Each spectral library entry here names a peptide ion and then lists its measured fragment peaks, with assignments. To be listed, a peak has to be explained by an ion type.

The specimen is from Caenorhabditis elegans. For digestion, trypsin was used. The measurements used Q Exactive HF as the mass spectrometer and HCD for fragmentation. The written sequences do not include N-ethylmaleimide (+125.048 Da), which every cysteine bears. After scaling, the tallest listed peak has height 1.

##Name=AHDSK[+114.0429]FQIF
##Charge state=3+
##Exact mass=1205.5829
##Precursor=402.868
653.301 / 0.040 "b5"
464.718 / 0.032 "b7++"
455.712 / 0.029 "b7-H2O++"
411.161 / 0.031 "b4"
400.688 / 0.070 "b6++"
324.130 / 0.065 "b3"
279.170 / 0.050 "y2"
276.134 / 0.048 "int. FQ"
209.103 / 0.176 "b2"
181.108 / 0.044 "a2"
166.086 / 0.491 "y1"
120.081 / 1.000 "F immonium"
110.072 / 0.034 "H immonium"
101.071 / 0.059 "Q immonium"
86.097 / 0.523 "L/I immonium"
84.045 / 0.092 "Q-NH3 immonium"
How sure: 99%

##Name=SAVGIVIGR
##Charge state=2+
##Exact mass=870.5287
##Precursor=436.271
713.467 / 0.134 "y7"
614.399 / 0.525 "y6"
557.378 / 0.082 "y5"
444.293 / 0.243 "y4"
345.224 / 0.097 "y3"
315.167 / 0.063 "b4"
270.181 / 0.061 "int. VGI"
258.145 / 0.078 "b3"
232.140 / 0.056 "y2"
175.119 / 0.054 "y1"
171.113 / 0.092 "int. AV"
159.076 / 0.305 "b2"
143.118 / 0.322 "int. AV-CO"
131.082 / 0.246 "a2"
86.097 / 1.000 "L/I immonium"
72.081 / 0.751 "V immonium"
How sure: 99%

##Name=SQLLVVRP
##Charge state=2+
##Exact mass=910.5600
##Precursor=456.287
807.509 / 0.057 "y7-NH3"
696.477 / 0.722 "y6"
583.393 / 0.541 "y5"
470.309 / 0.406 "y4"
371.240 / 0.166 "y3"
329.182 / 0.224 "b3"
312.155 / 0.061 "b3-NH3"
272.172 / 0.071 "y2"
216.098 / 1.000 "b2"
199.071 / 0.094 "b2-NH3"
188.103 / 0.061 "a2"
116.071 / 0.100 "y1"
86.097 / 0.820 "L/I immonium"
84.045 / 0.061 "Q-NH3 immonium"
72.081 / 0.231 "V immonium"
70.066 / 0.344 "P immonium"
How sure: 99%

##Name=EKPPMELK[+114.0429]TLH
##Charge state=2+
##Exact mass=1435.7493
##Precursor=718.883
1179.620 / 0.153 "y9"
1082.567 / 0.115 "y8"
985.513 / 0.029 "y7"
854.473 / 0.019 "y6"
810.418 / 0.026 "int. PPMELK[+114.0429]"
725.431 / 0.022 "y5"
709.877 / 0.038 "parent-H2O++"
654.360 / 0.015 "y10++"
612.346 / 0.018 "y4"
590.313 / 1.000 "y9++"
581.308 / 0.043 "y9-H2O++"
541.787 / 0.120 "y8++"
455.196 / 0.014 "int. PPME"
370.208 / 0.017 "y3"
355.197 / 0.025 "b3"
338.171 / 0.016 "b3-NH3"
269.160 / 0.021 "y2"
258.145 / 0.013 "b2"
240.134 / 0.147 "b2-H2O"
156.077 / 0.216 "y1"
110.072 / 0.042 "H immonium"
How sure: 99%

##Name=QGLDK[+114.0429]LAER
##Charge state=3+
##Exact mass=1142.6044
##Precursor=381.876
639.309 / 0.060 "b5-NH3"
488.283 / 0.384 "y4"
397.171 / 0.072 "b4-NH3"
396.188 / 0.088 "b4-H2O"
375.199 / 1.000 "y3"
358.172 / 0.067 "y3-NH3"
304.161 / 0.223 "y2"
282.144 / 0.069 "b3-NH3"
175.119 / 0.268 "y1"
101.071 / 0.079 "a1"
86.097 / 0.959 "L/I immonium"
84.045 / 0.117 "E-H2O immonium"
How sure: 99%